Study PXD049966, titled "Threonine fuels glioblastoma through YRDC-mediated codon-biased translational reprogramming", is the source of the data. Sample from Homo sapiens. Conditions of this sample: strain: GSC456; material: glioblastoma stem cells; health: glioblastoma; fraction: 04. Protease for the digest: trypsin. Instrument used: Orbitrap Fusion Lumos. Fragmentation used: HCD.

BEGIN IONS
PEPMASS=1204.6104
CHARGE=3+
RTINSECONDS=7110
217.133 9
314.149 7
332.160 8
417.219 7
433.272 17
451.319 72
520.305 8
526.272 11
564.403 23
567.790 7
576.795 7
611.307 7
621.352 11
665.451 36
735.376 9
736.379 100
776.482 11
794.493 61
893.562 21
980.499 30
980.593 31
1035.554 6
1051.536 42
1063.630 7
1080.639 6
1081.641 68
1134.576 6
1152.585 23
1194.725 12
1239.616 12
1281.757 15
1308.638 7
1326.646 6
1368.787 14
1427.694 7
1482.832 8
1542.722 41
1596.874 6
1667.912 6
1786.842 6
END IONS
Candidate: [TMTpro]-QSTDPFATSSTDPFSAANNSSITSVETLK[TMTpro] - 0.99
PTMs: a TMTpro tag on the N-terminus and a TMTpro tag on K29; Chemical formula: C143[13C]14H249N35[15N]4O57; Monoisotopic mass: 3610.8136 Da; Intensity explained: 92%; From protein: Epidermal growth factor receptor substrate 15 (EPS15, P42566); Protein positions: 661-689; Organism: Homo sapiens; Precursor neutral mass: 3610.809 Da
Annotated peaks:
314.149 int(PFS-H2O)
332.160 int(PFS)
433.272 b1
451.319 y1
520.305 b2
564.403 y2
621.352 b3
665.451 y3
736.379 b4
776.482 y4-H2O
794.493 y4
893.562 y5
980.499 b6
980.593 y6
1035.554 y17++
1051.536 b7
1063.630 y7-H2O
1081.641 y7
1134.576 b8-H2O
1152.585 b8
1194.725 y8
1239.616 b9
1281.757 y9
1308.638 b10-H2O
1326.646 b10
1368.787 y10
1427.694 b11
1482.832 y11
1542.722 b12
1596.874 y12
1667.912 y13
1786.842 b14